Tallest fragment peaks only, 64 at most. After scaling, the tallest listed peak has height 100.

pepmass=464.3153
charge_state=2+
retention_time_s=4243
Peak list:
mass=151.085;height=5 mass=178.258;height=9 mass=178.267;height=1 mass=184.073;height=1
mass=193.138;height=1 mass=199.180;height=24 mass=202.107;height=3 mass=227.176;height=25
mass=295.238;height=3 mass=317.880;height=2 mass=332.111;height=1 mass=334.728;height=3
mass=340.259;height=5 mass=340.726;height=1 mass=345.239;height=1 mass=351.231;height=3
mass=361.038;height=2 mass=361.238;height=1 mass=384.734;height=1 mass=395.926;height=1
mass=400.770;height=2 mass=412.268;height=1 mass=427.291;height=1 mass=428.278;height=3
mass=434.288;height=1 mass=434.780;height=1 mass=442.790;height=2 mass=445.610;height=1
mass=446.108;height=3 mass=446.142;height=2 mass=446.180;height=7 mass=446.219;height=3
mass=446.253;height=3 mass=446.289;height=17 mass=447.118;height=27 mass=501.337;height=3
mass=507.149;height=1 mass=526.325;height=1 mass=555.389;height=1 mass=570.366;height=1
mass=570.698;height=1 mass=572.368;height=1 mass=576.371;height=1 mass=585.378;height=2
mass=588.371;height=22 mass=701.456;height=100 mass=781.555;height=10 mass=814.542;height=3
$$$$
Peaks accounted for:
199.180  a2
227.176  b2
340.259  b3
351.231  y7^2+
427.291  b4
501.337  y5
555.389  b5
570.366  y6-18
588.371  y6
701.456  y7
781.555  b7
814.542  y8
First choice: ILISKLLGA
Match confidence: 90%
Also possible: ILLSLQKI 10%
More than one sequence is compatible with the scan.
Formula: C44H82N10O11
Error: -0.4 ppm
Protein: Toll-like receptor 7 (TLR7, Q9NYK1)
Order taken from the database: G8-A9

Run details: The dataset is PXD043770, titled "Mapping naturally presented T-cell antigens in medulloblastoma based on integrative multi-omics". Sample species: Homo sapiens. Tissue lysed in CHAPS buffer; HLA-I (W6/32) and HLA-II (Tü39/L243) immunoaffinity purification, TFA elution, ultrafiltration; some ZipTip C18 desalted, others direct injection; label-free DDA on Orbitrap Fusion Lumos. The sample: material: brain tumor tissue; clinical group: medulloblastoma; extract: HLA class I immunoprecipitation (W6/32). Enzyme: none (no digestion step). The mass spectrometer used was Orbitrap Fusion Lumos, with CID as the fragmentation method.